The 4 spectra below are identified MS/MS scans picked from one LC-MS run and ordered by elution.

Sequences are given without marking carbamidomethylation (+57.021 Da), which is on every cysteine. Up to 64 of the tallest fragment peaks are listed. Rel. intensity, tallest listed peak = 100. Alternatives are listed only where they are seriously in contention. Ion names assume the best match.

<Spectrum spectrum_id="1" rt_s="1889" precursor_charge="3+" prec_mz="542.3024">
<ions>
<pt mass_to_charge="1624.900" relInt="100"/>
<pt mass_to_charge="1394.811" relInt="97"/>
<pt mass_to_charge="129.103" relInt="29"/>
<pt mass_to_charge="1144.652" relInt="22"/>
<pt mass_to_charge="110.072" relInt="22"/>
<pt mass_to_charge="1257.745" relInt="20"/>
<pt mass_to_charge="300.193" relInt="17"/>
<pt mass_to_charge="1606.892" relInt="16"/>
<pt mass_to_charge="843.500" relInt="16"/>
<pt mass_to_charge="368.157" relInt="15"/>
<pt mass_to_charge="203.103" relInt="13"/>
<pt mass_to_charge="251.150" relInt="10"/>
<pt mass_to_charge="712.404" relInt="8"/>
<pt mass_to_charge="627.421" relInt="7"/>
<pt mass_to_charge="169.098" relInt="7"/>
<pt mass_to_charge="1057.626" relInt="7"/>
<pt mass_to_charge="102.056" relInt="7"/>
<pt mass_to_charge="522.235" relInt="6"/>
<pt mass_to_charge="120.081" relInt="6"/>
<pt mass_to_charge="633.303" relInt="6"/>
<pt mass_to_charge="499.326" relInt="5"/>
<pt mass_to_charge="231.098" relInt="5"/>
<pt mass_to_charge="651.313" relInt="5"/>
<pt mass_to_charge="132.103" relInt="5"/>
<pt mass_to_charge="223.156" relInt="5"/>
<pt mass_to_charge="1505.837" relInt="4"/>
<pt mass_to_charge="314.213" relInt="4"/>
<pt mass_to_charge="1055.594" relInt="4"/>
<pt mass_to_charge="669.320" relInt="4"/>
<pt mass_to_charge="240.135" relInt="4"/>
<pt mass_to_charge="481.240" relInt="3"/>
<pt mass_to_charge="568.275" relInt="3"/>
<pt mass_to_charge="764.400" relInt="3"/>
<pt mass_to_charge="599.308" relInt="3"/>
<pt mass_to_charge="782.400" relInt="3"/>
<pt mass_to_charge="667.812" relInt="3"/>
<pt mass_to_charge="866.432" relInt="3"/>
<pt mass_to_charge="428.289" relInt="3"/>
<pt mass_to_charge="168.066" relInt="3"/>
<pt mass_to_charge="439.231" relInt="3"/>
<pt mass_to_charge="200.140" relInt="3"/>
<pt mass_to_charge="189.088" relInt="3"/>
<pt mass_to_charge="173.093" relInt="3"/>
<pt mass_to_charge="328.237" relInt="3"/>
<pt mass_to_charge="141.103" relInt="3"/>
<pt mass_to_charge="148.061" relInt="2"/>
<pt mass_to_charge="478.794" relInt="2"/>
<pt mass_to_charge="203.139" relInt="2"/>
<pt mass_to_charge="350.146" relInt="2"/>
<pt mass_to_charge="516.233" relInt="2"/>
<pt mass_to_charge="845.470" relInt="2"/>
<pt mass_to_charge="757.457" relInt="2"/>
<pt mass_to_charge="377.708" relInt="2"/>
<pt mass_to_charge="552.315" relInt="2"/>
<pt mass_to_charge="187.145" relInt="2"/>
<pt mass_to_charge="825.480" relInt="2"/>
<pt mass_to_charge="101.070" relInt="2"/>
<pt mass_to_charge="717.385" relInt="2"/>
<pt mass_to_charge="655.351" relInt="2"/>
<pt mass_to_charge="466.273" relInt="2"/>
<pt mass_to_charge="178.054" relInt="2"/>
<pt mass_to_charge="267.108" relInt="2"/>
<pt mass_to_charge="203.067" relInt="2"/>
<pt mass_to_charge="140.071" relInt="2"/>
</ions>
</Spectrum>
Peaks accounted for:
- Imm-E, 102.06
- Imm-H, 110.07
- y1, 132.10
- int(PA-CO), 141.10
- int(PA), 169.10
- int(ST), 189.09
- int(KA), 200.14
- a2, 203.10
- y2, 203.14
- int(HL-CO), 223.16
- b2, 231.10
- int(HL), 251.15
- int(EH), 267.11
- y3, 300.19
- y6 2+, 314.21
- int(KAK), 328.24
- b3-H2O, 350.15
- b3, 368.16
- y4, 428.29
- int(HLST), 439.23
- y9 2+, 478.79
- b4, 481.24
- y5, 499.33
- b5, 568.28
- b11 2+, 599.31
- y6, 627.42
- b6-H2O, 651.31
- b6, 669.32
- b7-H2O, 764.40
- b7, 782.40
- y8-H2O, 825.48
- y8, 843.50
- y10, 1057.63
- y11, 1144.65
- y12, 1257.75
- y13, 1394.81
- y14-H2O, 1505.84
- parent, 1624.90
First choice: TEHLSTLSEKAKPAL
Certainty: very high, 99%
Mods: none
Chemical formula: C71H121N19O24

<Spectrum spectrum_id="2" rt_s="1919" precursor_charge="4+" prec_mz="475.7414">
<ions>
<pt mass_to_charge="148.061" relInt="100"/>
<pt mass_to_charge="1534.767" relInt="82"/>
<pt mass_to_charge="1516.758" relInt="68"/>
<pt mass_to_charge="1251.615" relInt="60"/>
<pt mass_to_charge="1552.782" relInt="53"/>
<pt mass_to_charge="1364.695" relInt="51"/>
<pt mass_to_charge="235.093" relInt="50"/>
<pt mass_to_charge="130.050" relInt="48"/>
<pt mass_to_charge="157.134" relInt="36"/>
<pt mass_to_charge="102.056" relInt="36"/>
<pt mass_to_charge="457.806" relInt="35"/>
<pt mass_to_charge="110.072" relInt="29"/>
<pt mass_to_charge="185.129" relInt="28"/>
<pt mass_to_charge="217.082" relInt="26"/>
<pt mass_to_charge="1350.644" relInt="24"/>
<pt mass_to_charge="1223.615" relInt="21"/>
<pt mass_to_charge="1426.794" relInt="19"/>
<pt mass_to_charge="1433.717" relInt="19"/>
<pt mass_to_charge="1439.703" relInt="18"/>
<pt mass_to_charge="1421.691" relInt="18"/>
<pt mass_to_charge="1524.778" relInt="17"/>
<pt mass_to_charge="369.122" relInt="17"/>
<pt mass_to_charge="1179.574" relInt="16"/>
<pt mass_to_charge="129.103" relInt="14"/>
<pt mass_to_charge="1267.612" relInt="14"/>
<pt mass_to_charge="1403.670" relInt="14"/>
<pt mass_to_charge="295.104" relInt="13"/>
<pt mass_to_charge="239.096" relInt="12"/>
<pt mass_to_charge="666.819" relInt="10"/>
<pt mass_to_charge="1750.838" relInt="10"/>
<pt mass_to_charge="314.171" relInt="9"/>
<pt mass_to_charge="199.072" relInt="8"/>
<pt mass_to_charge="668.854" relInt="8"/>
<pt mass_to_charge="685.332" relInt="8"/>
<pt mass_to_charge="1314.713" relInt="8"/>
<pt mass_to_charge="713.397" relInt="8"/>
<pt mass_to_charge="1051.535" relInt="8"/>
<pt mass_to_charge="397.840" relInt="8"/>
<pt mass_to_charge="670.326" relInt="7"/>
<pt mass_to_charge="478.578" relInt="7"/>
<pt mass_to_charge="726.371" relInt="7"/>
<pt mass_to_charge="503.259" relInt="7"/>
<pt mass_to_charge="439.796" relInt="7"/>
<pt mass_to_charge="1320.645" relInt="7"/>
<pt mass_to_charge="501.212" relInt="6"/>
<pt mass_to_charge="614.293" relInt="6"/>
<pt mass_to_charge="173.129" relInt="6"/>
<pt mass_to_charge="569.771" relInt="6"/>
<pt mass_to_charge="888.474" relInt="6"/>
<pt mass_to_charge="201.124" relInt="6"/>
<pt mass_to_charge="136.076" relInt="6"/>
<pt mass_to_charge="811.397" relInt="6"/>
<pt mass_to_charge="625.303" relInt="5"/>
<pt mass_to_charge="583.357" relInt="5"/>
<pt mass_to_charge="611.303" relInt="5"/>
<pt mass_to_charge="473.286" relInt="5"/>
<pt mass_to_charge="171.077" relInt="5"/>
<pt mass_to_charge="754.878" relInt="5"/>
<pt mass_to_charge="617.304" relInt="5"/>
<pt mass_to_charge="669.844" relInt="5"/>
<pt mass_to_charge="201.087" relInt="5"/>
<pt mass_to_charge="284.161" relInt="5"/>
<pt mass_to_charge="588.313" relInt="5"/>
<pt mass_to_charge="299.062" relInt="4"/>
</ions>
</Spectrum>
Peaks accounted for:
- Imm-E, 102.06
- Imm-H, 110.07
- y1-H2O, 130.05
- Imm-Y, 136.08
- y1, 148.06
- a2, 157.13
- int(LS-CO), 173.13
- b2, 185.13
- int(AE), 201.09
- int(LS), 201.12
- y2-H2O, 217.08
- y2, 235.09
- b3, 314.17
- int(AEYH), 501.21
- b5, 614.29
- b11-H2O 2+, 617.30
- b6, 685.33
- b13 2+, 726.37
- a11, 1223.62
- b11, 1251.62
- b12, 1364.70
- b13-H2O, 1433.72
- a14, 1524.78
- b14-H2O, 1534.77
- b14, 1552.78
First choice: LAEYHAKATEHLSTLSE
Certainty: very high, 99%
Mods: none
Chemical formula: C83H130N22O29

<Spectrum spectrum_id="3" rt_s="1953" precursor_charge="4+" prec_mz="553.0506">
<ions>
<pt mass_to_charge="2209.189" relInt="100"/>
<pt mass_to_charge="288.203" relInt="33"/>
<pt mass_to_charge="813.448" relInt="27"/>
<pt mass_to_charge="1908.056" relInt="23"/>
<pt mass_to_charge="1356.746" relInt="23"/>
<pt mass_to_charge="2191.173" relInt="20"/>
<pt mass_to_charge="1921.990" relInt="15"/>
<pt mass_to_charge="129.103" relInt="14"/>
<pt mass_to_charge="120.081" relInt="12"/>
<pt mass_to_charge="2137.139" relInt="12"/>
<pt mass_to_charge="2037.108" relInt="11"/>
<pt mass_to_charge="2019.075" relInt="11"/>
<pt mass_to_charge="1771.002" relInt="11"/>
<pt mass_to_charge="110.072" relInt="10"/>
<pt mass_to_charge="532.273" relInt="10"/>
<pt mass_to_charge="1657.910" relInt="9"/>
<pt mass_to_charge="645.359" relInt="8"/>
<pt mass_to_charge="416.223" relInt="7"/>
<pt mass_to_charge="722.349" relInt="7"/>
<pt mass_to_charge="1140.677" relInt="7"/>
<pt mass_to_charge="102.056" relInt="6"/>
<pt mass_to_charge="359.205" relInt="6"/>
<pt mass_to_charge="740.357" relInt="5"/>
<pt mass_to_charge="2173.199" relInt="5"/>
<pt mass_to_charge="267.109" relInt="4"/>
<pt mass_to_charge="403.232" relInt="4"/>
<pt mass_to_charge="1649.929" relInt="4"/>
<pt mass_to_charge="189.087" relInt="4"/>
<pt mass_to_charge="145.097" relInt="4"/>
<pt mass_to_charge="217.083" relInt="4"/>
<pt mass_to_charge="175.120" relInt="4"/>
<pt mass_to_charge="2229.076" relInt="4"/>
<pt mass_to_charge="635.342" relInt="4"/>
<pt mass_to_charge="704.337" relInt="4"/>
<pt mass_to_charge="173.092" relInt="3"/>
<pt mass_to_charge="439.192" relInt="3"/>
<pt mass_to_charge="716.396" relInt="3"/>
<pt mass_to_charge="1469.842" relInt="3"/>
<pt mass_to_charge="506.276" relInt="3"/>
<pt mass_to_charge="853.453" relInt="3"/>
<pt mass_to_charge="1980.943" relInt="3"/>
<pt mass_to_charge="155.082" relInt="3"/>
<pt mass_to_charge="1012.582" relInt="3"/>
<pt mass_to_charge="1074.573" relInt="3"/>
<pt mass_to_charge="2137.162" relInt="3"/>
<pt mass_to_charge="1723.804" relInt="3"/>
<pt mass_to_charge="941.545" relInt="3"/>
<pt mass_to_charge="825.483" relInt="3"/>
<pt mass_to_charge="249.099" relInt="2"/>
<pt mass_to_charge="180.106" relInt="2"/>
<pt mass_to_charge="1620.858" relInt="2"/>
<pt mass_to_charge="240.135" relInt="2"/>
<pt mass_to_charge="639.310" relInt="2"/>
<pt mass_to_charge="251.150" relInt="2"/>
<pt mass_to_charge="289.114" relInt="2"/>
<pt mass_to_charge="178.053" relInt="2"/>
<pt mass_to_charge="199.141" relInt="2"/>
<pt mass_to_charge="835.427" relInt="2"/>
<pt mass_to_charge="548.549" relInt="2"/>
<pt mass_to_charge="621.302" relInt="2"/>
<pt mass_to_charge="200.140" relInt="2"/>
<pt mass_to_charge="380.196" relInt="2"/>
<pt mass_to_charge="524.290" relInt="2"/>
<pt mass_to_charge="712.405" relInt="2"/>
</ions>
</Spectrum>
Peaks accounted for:
- Imm-E, 102.06
- Imm-H, 110.07
- a2, 145.10
- b2-H2O, 155.08
- b2, 173.09
- y1, 175.12
- int(ST), 189.09
- int(KA), 200.14
- int(SE), 217.08
- int(EH-H2O), 249.10
- int(HL), 251.15
- int(EH), 267.11
- y2, 288.20
- int(EHL), 380.20
- y3, 403.23
- b4, 439.19
- y4, 532.27
- parent-H2O 4+, 548.55
- b6-H2O, 621.30
- b6, 639.31
- y5, 645.36
- y6, 716.40
- b7-H2O, 722.35
- b7, 740.36
- y7, 813.45
- b8-H2O, 835.43
- b8, 853.45
- y8, 941.55
- y9, 1012.58
- y10, 1140.68
- y12, 1356.75
- y13, 1469.84
- y15, 1657.91
- y16, 1771.00
- y17, 1908.06
- b18, 1921.99
- y18-H2O, 2019.08
- y18, 2037.11
- parent, 2209.19
First choice: ATEHLSTLSEKAKPALEDLR
Certainty: very high, 99%
Mods: none
Chemical formula: C95H161N27O33

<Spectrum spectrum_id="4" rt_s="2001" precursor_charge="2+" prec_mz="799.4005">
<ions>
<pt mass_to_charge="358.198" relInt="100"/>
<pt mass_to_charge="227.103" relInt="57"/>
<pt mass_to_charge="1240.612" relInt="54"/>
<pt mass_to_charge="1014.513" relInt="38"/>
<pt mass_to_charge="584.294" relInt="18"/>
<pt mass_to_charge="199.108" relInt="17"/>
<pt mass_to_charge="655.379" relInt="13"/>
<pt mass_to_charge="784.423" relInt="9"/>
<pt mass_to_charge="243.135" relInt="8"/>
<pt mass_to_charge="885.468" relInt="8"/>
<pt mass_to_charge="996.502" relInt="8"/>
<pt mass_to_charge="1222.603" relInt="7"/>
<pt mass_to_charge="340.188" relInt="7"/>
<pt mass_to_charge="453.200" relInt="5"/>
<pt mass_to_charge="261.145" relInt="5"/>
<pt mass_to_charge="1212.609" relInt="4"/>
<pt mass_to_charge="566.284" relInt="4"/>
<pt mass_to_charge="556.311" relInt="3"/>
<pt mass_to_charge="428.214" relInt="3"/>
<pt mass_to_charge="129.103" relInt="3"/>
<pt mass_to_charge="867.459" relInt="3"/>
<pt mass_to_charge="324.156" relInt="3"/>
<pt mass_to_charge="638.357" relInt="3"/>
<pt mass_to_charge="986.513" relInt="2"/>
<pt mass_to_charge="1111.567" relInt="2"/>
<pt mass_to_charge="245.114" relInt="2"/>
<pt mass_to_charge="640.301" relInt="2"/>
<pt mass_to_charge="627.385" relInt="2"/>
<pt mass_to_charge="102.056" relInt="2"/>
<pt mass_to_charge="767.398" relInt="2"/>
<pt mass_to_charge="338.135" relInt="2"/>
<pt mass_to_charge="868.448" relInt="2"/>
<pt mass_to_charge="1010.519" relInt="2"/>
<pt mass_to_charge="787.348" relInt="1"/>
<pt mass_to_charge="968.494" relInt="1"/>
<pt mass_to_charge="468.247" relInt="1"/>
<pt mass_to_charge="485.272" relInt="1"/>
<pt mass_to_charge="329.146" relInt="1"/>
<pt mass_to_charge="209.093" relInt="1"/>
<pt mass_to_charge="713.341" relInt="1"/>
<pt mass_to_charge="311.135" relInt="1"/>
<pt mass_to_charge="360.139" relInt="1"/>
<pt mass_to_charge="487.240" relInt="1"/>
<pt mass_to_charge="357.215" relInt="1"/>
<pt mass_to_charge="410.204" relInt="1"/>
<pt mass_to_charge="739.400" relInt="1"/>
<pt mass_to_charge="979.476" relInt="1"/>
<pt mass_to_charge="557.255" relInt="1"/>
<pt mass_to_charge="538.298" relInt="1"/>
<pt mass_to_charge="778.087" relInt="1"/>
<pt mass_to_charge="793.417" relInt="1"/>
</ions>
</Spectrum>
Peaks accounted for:
- Imm-E, 102.06
- int(EP-CO), 199.11
- int(EP-H2O), 209.09
- int(EP), 227.10
- y2-H2O, 243.14
- y2, 261.15
- int(EQA-H2O), 311.14
- int(PEP), 324.16
- int(EQA), 329.15
- b3-NH3, 340.19
- b3, 357.22
- y3, 358.20
- int(ETE), 360.14
- int(VEQA), 428.21
- int(EPEP), 453.20
- b4-NH3, 468.25
- b4, 485.27
- y4, 487.24
- b5-H2O, 538.30
- b5, 556.31
- y5-H2O, 566.28
- y5, 584.29
- a6, 627.39
- b6-NH3, 638.36
- b6, 655.38
- y6, 713.34
- b7-NH3, 767.40
- b7, 784.42
- b8-H2O, 867.46
- b8-NH3, 868.45
- b8, 885.47
- a9, 986.51
- b9-H2O, 996.50
- b9, 1014.51
- b10, 1111.57
- a11, 1212.61
- b11-H2O, 1222.60
- b11, 1240.61
First choice: KVEQAVETEPEPEL
Certainty: very high, 99%
Mods: none
Chemical formula: C69H112N16O27

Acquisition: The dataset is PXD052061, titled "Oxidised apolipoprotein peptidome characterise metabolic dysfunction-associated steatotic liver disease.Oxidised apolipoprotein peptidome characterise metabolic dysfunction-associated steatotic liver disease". The sample comes from Homo sapiens. Take into account that no protease digestion was applied to these peptides. Acquisition instrument: Q Exactive.